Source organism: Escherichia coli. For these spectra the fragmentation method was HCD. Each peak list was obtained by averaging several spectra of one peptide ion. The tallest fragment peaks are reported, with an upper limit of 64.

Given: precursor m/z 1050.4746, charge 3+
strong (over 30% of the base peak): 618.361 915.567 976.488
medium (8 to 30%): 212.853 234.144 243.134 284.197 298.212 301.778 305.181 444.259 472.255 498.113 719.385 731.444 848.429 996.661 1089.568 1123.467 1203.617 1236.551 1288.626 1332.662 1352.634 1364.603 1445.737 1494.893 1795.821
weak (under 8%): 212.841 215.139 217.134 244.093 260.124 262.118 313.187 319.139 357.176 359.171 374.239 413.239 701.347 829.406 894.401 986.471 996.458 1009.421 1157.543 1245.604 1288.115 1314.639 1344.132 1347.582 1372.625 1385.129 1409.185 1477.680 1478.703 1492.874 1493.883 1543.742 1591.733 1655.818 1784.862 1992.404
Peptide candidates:
1. TASLAQEGATSS[+79.9663]AVGFNIQLNDC[+57.0215]DTNVASK (0.35)
2. TASLAQEGATS[+79.9663]SAVGFNIQLNDC[+57.0215]DTNVASK (0.35)
3. TASLAQEGAT[+79.9663]SSAVGFNIQLNDC[+57.0215]DTNVASK (0.30)
Protein: Type-1 fimbrial protein, A chain (fimA, P04128)
Protein positions: 62-91
Species: Escherichia coli
What each peak is, assuming the first:
- 234.144: y2
- 305.181: y3
- 894.401: y8
- 1009.421: y9
- 1123.467: y10
- 1236.551: y11
- 1364.603: y12
- 1477.680: y13
- 1591.733: y14
- 1795.821: y16
- 260.124: b3
- 701.347: b7
- 829.406: b9
- 359.171: y7-NH3^2
- 1347.582: y12-NH3
- 1157.543: b13-H3PO4
- 313.187: internal LAQ
- 319.139: internal GFN
- 1478.703: y13 13C